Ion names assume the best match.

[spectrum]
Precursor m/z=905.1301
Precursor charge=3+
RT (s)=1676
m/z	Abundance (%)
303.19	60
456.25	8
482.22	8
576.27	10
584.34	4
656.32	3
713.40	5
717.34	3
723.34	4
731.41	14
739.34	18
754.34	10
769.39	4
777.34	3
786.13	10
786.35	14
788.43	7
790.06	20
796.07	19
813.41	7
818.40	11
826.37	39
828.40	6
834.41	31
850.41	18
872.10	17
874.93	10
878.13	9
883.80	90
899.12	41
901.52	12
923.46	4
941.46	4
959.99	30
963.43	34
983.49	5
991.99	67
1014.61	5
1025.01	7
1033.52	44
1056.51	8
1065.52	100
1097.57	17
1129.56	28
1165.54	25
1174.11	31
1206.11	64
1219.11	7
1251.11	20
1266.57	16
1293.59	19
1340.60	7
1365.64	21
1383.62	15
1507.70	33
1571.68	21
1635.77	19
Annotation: y5 = 576.27 | y6 = 739.34 | y7 = 826.37 | y8 = 963.43 | y8++ = 482.22 | y10 = 1165.54 | y11 = 1266.57 | y14 = 1571.68 | y14++ = 786.35 | y18++ = 991.99 | y19++ = 1065.52 | y20++ = 1129.56 | y21+++ = 796.07 | y22++ = 1251.11 | y22+++ = 834.41 | b4 = 456.25 | b5 = 584.34 | b6 = 731.41 | b7 = 788.43 | b8 = 901.52 | b9 = 1014.61 | b22++ = 1206.11 | y14-CH4SO++ = 754.34 | y14-H2O++ = 777.34 | y15-CH4SO = 1635.77 | y19-CH4SO++ = 1033.52 | y19-H2O++ = 1056.51 | y20-CH4SO++ = 1097.57 | y22-CH4SO++ = 1219.11 | b6-H2O = 713.40 | parent-CH4SO+++ = 883.80 | parent-H2O+++ = 899.12
Peptide: VLDQKFGIIKGTM[+15.9949]TTTHSYTGDQR, 99%
Mods: oxidation on M13; Theoretical neutral mass: 2712.3541 Da; Precursor error: +5.3 ppm; Intensity explained: 69%; Backbone bonds with an ion: 16 of 23; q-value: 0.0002; Order not fixed by the main ion series: V1-L2, G11-M13, T20-D22, Q23-R24

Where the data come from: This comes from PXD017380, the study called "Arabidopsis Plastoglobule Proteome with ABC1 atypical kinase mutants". Sample origin: Arabidopsis thaliana. Sample details: strain: Col-0; time: 2.5 weeks growth; medium: soil, 16 hour photoperiod. The sample was digested using trypsin. MS instrument: Q Exactive.